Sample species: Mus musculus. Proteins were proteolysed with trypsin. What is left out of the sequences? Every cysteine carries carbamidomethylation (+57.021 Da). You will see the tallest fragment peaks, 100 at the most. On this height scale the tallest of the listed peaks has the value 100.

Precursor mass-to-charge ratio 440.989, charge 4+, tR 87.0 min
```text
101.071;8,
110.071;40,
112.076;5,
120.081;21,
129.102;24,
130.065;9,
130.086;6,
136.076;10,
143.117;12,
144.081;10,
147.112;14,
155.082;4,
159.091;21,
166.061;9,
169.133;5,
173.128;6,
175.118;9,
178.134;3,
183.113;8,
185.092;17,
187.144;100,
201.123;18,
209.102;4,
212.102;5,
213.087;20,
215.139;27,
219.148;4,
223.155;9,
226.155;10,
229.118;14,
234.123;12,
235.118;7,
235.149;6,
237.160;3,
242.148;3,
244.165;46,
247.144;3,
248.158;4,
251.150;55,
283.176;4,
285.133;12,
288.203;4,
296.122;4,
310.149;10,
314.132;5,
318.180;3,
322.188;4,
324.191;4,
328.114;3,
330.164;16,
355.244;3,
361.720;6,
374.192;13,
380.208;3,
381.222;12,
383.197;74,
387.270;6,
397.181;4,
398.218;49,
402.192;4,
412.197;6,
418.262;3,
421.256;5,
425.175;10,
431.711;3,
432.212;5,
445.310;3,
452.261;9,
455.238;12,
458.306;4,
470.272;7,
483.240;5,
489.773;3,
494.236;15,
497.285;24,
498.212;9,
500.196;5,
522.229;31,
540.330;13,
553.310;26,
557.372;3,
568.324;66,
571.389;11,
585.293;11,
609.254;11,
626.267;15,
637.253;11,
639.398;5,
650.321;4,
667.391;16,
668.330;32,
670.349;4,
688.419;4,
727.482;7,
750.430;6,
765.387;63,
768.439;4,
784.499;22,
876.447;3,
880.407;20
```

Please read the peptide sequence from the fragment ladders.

Charge 4+ and m/z 440.989 put the neutral mass of the precursor at 1759.927 Da.

y ions in order from the C-terminus, measured from water plus a proton (19.018):
y1 147.112: +128.094 = K
y2 244.165: +97.053 = P
y3 381.222: +137.057 = H
y4 452.261: +71.039 = A
y5 553.310: +101.049 = T
y6 668.330: +115.020 = D
y7 765.387: +97.057 = P
y8 880.407: +115.020 = D
From the last y ion to the whole peptide (MH+): 880.53 = a gap of unknown composition

The b-ion series, read from the N-terminus, with a start of 1.007 (one proton):
b2 251.150: +250.143 = a gap consistent with H + L/I
b3 398.218: +147.068 = F
b4 497.285: +99.067 = V
b5 568.324: +71.039 = A
b6 667.391: +99.067 = V
b7 768.439: +101.048 = T

b 768.439 plus y 880.407 differs from the neutral mass plus two protons by 113.10 = L/I

What the steps support is [250.143]FVAVTLDPDTAHPK; they leave the rest open. I and L are not distinguished.

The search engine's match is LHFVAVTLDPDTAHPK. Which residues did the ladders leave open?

250.143 Da is LH, whose residues add up to 250.143.
The whole peptide comes to 1759.926 Da, against 1759.927 measured.

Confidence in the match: 99%
Fragment annotation: 187.144 -> internal TL-CO, 383.197 -> y7++, 568.324 -> b5, 765.387 -> y7, 251.150 -> b2, 398.218 -> b3, 244.165 -> y2, 110.071 -> imm. H, 668.330 -> y6, 522.229 -> internal PDTAH, 215.139 -> internal TL, 553.310 -> y5, 497.285 -> b4, 129.102 -> y1-H2O, 120.081 -> imm. F, 213.087 -> internal DP, 880.407 -> y8, 201.123 -> internal VT, 185.092 -> internal DP-CO, 330.164 -> internal TLD, 667.391 -> b6, 147.112 -> y1, 229.118 -> internal LD, 540.330 -> a5, 374.192 -> y7-H2O++, 285.133 -> internal HF, 381.222 -> y3, 455.238 -> internal HFVA, 425.175 -> internal DTAH, 310.149 -> internal TAH, 226.155 -> y2-H2O, 452.261 -> y4, 223.155 -> a2, 183.113 -> internal VT-H2O, 235.118 -> internal HP, 173.128 -> internal VT-CO, 750.430 -> b7-H2O, 130.086 -> y1-NH3, 314.132 -> internal PDT, 639.398 -> a6, 650.321 -> y6-H2O, 209.102 -> internal AH, 219.148 -> internal FV-CO, 768.439 -> b7, 296.122 -> internal PDT-H2O, 489.773 -> b9-H2O++, 318.180 -> internal FVA, 247.144 -> internal FV, 380.208 -> b3-H2O, 328.114 -> internal DPD